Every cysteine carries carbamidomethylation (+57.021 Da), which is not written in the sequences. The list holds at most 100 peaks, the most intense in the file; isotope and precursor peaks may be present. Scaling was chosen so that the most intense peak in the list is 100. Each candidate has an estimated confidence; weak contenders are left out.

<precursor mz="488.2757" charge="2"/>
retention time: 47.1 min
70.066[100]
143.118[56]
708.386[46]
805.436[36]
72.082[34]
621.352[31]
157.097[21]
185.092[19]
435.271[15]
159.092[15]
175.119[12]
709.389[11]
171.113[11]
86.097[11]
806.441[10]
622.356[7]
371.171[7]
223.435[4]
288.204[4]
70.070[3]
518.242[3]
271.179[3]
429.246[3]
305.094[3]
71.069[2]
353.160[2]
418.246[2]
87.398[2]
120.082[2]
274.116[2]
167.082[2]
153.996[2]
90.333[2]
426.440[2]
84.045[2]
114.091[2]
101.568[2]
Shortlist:
1. AVPSWFIR - 99%
Modifications: none | Theoretical neutral mass: 974.5338 Da | Bond coverage: 6 of 7 | Taxon: Sordaria macrospora
Peak identities: 70.066 is imm P, 71.069 is imm P isotope, 72.082 is imm V, 86.097 is imm L/I, 120.082 is imm F, 143.118 is a(2), 157.097 is internal PS-CO, 159.092 is imm W, 167.082 is internal PS-H2O, 171.113 is b(2), 175.119 is y(1), 185.092 is internal PS, 271.179 is y(2)-NH3, 274.116 is internal SW, 288.204 is y(2), 353.160 is internal PSW-H2O, 371.171 is internal PSW, 418.246 is y(3)-NH3, 435.271 is y(3), 518.242 is internal PSWF, 621.352 is y(4), 622.356 is y(4) isotope, 708.386 is y(5), 709.389 is y(5) isotope, 805.436 is y(6), 806.441 is y(6) isotope

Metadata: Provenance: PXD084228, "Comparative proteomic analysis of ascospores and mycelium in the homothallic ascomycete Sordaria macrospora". Sample species: Sordaria macrospora. Proteolysis was carried out with trypsin. Instrument used: Q Exactive HF. Fragmentation used: HCD.